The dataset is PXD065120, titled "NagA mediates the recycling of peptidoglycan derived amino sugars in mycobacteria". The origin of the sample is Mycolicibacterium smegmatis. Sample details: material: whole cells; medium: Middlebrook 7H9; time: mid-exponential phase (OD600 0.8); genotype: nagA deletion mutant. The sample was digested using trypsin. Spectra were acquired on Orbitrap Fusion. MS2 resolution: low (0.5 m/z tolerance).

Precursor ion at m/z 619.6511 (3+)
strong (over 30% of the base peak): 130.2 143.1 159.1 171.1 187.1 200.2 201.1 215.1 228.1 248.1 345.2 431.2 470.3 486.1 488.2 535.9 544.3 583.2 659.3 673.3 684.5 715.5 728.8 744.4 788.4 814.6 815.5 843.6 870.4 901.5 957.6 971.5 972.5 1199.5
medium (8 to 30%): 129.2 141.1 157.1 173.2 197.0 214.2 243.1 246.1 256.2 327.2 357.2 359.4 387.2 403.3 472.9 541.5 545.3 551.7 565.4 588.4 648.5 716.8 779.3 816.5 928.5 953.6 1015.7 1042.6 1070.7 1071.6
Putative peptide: DAITSGLEVTWTHTPTK, 0.99
Monoisotopic mass: 1855.9316 Da | Observed mass: 1855.931 Da | Residues the ladder does not order: D1-A2, G6-L7, H13-T14, T16-K17
Peaks accounted for: 187.1 [b2], 159.1 [immonium W], 345.2 [y3], 870.4 [y7], 535.9 [y9++], 486.1 [y8++], 1199.5 [y10], 583.2 [y5], 971.5 [y8], 248.1 [y2], 728.8 [y13++], 488.2 [b5], 684.5 [y6], 327.2 [y3-H2O], 129.2 [y1-H2O], 1070.7 [y9], 779.3 [y14++], 173.2 [y3++], 565.4 [y5-H2O], 1071.6 [y9 M+1]